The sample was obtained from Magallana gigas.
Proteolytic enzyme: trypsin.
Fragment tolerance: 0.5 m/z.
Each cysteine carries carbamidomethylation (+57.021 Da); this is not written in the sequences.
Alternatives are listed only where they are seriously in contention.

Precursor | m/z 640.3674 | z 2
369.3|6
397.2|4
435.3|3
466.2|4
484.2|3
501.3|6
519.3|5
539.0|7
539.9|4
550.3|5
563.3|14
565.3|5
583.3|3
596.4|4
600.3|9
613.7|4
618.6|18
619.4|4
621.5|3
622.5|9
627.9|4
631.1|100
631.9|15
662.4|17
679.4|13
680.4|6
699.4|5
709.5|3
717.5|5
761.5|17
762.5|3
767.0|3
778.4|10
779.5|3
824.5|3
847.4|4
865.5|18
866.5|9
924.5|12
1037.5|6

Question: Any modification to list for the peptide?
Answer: No.

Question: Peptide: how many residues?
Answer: Length: 11 residues.

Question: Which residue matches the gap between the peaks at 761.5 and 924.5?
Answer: The difference is 163.0, which corresponds to tyrosine (Y), residue mass 163.1.

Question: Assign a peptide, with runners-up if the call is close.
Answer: ELLYVVPFTAK (99%)

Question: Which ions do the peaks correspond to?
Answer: 466.2 (y4), 501.3 (b4-H2O), 519.3 (b4), 563.3 (y5), 600.3 (b5-H2O), 618.6 (b5), 619.4 (b5 M+1), 631.1 (precursor-H2O^2), 662.4 (y6), 699.4 (b6-H2O), 717.5 (b6), 761.5 (y7), 762.5 (y7 M+1), 924.5 (y8), 1037.5 (y9)